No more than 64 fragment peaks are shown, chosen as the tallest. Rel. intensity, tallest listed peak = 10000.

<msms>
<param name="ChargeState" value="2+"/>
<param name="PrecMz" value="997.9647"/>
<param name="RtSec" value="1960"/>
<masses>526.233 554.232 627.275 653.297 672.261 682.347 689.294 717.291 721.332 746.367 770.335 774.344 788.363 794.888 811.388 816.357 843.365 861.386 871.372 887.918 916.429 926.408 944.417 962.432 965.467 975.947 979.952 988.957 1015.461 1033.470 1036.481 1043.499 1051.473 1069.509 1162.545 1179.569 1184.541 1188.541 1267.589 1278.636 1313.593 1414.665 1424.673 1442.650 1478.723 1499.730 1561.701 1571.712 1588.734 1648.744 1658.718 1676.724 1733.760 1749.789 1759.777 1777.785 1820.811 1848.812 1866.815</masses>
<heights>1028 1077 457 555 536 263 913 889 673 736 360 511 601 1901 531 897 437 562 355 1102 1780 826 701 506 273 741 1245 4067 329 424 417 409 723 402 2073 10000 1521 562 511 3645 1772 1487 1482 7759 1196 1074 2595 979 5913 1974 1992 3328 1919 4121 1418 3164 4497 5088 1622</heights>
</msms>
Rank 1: YGGEFYVPRDEEFSTAK
Estimated confidence: 0.99
Other possibilities: none found
Mods: none | Backbone bonds with an ion: 13 of 16 | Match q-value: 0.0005
Annotation: 526.233 (a5), 554.232 (b5), 627.275 (internal PRDEE), 682.347 (y6), 689.294 (a6), 717.291 (b6), 774.344 (internal PRDEEF), 788.363 (a7), 794.888 (y13++), 811.388 (y7), 816.357 (b7), 887.918 (y15++), 916.429 (y16++), 926.408 (y8), 988.957 (precursor-H2O++), 1069.509 (b9), 1162.545 (y10-NH3), 1179.569 (y10), 1184.541 (b10), 1278.636 (y11), 1313.593 (b11), 1424.673 (y12-NH3), 1442.650 (b12), 1658.718 (b14-H2O), 1676.724 (b14), 1749.789 (a15), 1759.777 (b15-H2O), 1777.785 (b15), 1820.811 (a16), 1848.812 (b16)

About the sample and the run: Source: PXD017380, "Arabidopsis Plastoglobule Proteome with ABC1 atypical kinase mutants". The sample analysed here came from Arabidopsis thaliana. Conditions of this sample: strain: Col-0; time: 2.5 weeks growth; medium: soil, 16 hour photoperiod. The digest was prepared with trypsin. Spectra from Q Exactive.